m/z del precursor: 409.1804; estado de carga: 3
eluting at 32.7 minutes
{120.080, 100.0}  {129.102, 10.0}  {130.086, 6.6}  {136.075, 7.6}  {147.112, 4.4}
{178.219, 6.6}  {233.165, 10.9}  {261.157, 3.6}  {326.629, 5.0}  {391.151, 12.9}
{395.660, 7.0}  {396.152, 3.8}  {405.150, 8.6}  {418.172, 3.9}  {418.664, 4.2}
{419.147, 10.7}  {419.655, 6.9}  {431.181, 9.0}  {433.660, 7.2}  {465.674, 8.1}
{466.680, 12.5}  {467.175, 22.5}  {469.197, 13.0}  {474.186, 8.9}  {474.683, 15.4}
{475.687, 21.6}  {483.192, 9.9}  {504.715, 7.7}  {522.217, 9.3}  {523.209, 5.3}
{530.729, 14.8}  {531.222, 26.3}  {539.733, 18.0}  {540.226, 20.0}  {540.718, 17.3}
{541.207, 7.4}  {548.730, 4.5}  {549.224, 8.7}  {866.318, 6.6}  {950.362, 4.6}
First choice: FLYSMEGVNK, carrying a calcium ion in place of two protons (+37.947 Da) at an undetermined site, unlikely
Measured neutral mass: 1224.519 Da
Labelled peaks:
y1	147.11
y8^2	483.19
y9^2	539.73
b2	261.16
b7	866.32
y1-H2O	129.10
y1-NH3	130.09
y8-H2O^2	474.19
y8-NH3^2	474.68
y9-H2O^2	530.73
y9-NH3^2	531.22
a2	233.17
imm(F)	120.08
imm(Y)	136.08

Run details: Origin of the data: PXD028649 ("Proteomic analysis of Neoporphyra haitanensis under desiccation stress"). Organism: Pyropia haitanensis. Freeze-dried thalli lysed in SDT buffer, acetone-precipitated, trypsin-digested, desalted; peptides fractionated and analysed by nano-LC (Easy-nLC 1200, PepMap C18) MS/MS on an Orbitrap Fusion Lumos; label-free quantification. Sample conditions: material: thalli; treatment: hydrated (control). Proteins were subjected to digestion with trypsin. Precursors were fragmented using HCD; instrument: Orbitrap Fusion Lumos.